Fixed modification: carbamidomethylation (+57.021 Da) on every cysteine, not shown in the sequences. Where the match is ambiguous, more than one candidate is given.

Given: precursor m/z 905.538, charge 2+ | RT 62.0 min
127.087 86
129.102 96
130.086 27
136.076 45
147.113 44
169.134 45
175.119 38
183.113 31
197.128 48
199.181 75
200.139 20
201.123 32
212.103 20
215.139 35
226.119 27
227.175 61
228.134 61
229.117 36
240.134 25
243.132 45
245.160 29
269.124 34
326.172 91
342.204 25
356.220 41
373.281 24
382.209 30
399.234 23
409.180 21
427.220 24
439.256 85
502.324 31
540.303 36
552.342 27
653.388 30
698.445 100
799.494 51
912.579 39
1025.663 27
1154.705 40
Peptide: INK[+43.0058]GTVEIITPVELIK
Est. probability: 0.90
Not ruled out: none in contention
Modifications: carbamylation on K3
Molecular formula: C82H144N20O25
Theoretical neutral mass: 1809.0612 Da
Explained intensity: 53%
Bond coverage: 10 of 15
Residues whose order the peaks leave open: I1-N2, G4-V6, P11-V12
Fragment matches: 147.11 [y(1)]; 373.28 [y(3)]; 502.32 [y(4)]; 698.45 [y(6)]; 799.49 [y(7)]; 912.58 [y(8)]; 1025.66 [y(9)]; 1154.71 [y(10)]; 228.13 [b(2)]; 399.23 [b(3)]; 129.10 [y(1)-H2O]; 130.09 [y(1)-NH3]; 382.21 [b(3)-NH3]; 200.14 [a(2)]; 326.17 [internal PVE]; 342.20 [internal VEI]; 356.22 [internal EII]; 427.22 [internal TPVE]; 439.26 [internal PVEL]; 552.34 [internal PVELI]

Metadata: Digestion protease: trypsin. Fragmentation mode: HCD.